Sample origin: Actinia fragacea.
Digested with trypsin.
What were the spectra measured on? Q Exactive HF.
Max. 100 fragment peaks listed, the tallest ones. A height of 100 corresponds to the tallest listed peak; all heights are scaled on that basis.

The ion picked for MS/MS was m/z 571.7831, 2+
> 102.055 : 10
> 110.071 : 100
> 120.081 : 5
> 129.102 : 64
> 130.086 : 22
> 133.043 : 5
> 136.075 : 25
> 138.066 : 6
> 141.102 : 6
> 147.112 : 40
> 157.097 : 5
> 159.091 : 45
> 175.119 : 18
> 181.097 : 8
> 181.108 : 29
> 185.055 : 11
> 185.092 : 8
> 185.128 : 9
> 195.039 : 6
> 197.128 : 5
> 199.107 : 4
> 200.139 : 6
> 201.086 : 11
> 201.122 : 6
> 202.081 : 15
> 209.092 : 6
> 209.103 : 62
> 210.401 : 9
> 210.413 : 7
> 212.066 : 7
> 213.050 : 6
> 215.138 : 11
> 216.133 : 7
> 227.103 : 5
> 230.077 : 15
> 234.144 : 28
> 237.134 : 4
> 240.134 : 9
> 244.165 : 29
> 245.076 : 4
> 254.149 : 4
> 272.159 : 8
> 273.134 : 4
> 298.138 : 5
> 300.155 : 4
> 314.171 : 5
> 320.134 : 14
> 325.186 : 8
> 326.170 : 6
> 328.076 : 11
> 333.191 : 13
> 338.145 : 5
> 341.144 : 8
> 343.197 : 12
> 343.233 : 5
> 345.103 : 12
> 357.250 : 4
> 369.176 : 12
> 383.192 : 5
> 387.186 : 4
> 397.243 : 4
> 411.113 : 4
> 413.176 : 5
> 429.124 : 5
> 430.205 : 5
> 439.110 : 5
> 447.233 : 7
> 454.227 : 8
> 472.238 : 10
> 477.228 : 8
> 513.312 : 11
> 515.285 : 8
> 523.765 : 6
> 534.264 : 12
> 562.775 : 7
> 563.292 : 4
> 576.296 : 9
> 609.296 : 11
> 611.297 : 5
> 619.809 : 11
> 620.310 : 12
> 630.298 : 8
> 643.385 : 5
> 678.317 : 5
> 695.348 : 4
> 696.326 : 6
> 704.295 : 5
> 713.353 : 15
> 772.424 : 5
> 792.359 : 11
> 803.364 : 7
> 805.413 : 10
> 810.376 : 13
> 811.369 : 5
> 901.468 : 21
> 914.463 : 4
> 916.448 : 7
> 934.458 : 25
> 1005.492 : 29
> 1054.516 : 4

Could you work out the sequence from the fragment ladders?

The precursor's neutral mass is 1141.552 Da, given m/z 571.7831 and charge 2+.

y ions read from the C-terminal end; the starting point is water plus a proton (19.018):
y1 147.112: +128.094 = K
y2 333.191: +186.079 = W
y3 447.233: +114.042 = N
y4 534.264: +87.031 = S
y 805.413: +271.149 = a gap (residues unknown)
y 934.458: +129.045 = E
y 1005.492: +71.034 = A
End of the y ladder to MH+: 137.07 = H

b series from the N-terminal end, starting value H+ (1.007):
b2 209.103: +208.096 = possibly A + H (order not shown)
b3 338.145: +129.042 = E
b 609.296: +271.151 = a gap (residues unknown)
b 696.326: +87.030 = S
b 810.376: +114.050 = N
Beyond the last b ion, up to the whole peptide (MH+, less water): 314.17 = possibly K + W (order not shown)

Reading, N- to C-terminus: HAE<gap 271.151>SNWK (unresolved stretches are given as masses).

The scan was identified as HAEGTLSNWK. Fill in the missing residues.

271.151 = GTL (calculated 271.153)
Calculated mass 1141.552 Da; observed 1141.552 Da.

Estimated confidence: near certain, 99%
Fragment annotation:
| m/z | ion |
|---|---|
| 110.07 | Imm-H |
| 129.10 | y1-H2O |
| 209.10 | b2 |
| 159.09 | Imm-W |
| 147.11 | y1 |
| 1005.49 | y9 |
| 181.11 | a2 |
| 934.46 | y8 |
| 130.09 | y1-NH3 |
| 202.08 | internal SN |
| 320.13 | b3-H2O |
| 333.19 | y2 |
| 810.38 | b8 |
| 534.26 | y4 |
| 201.09 | internal AE |
| 609.30 | b6 |
| 792.36 | b8-H2O |
| 215.14 | internal TL |
| 805.41 | y7 |
| 102.06 | Imm-E |
| 272.16 | internal GTL |
| 447.23 | y3 |
| 916.45 | y8-H2O |
| 562.78 | precursor-H2O^2+ |
| 201.12 | internal LS |
| 696.33 | b7 |
| 678.32 | b7-H2O |
| 430.21 | y3-NH3 |
| 338.15 | b3 |
| 197.13 | internal TL-H2O |
| 254.15 | internal GTL-H2O |